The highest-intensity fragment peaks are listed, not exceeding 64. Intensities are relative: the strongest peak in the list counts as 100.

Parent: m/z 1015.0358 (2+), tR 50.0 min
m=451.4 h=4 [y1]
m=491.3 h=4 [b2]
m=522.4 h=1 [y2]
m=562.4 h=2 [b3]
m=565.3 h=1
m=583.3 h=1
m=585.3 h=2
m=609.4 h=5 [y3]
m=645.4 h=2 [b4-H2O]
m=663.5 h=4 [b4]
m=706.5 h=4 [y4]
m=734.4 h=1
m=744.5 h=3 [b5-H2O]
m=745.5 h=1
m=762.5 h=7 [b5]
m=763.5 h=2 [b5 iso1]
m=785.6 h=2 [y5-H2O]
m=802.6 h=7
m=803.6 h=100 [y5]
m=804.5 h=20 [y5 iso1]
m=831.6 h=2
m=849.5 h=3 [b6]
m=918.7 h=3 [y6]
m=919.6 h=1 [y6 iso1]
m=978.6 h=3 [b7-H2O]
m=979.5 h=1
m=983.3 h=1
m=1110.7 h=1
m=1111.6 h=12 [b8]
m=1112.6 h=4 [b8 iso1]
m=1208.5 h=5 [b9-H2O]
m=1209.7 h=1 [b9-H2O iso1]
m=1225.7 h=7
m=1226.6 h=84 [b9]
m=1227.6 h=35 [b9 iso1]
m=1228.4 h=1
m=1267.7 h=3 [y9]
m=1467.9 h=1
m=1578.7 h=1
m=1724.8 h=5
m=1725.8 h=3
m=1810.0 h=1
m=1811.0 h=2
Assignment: (+304.21)-GEATVSFDDPPSAK(+304.21), secure
Modifications: an iTRAQ 8-plex tag on the N-terminus and an iTRAQ 8-plex tag on K14; Explained intensity: 89%; Cleavages seen: 11 of 13; Stretches of unproven order: G1-E2, F7-D8

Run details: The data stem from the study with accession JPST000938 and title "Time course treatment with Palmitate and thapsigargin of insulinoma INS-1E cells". Sample species: Rattus rattus. The proteins underwent trypsin digestion. Fragment spectra were generated by CID and measured on LTQ Orbitrap Velos. Fragment tolerance: 0.5 m/z.